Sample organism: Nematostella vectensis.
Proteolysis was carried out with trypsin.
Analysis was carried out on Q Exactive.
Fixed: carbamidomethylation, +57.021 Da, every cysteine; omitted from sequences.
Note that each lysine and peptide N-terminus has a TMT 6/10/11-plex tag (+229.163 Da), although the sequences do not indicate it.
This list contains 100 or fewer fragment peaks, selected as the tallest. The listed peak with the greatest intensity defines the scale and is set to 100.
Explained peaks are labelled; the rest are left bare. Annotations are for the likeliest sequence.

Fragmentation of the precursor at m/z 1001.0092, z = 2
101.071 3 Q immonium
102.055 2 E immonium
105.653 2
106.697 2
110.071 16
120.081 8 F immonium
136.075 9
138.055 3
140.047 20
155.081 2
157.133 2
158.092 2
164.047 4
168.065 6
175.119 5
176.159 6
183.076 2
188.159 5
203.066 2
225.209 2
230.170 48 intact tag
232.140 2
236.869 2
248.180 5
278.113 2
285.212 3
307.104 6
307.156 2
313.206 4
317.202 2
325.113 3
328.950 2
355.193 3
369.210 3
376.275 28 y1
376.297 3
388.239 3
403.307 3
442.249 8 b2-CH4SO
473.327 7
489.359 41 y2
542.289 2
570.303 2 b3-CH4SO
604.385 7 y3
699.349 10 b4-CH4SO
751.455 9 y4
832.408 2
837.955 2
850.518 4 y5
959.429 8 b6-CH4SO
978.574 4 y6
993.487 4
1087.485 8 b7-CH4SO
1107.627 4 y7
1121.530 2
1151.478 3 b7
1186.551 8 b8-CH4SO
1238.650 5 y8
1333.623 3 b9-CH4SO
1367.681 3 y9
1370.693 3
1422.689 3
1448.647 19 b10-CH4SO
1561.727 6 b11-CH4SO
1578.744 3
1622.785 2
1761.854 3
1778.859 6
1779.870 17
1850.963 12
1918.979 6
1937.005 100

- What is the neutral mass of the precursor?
  2000.004 Da, i.e. (m/z − 1.00728) × 2.

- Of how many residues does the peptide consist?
  12 residues long.

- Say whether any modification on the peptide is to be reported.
  Yes. The peptide carries the following: oxidation on M1.

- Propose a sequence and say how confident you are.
  * M[Oxidation]EQEMEQVFDIK (fairly confident, 95%)

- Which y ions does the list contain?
  y1, y2, y3, y4, y5, y6, y7, y8 and y9.

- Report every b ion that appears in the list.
  b7.

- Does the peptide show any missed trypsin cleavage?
  No site was missed.

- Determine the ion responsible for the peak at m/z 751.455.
  For m/z 751.455, the assignment is y4: the last 4 residues (FDIK), charge 1+.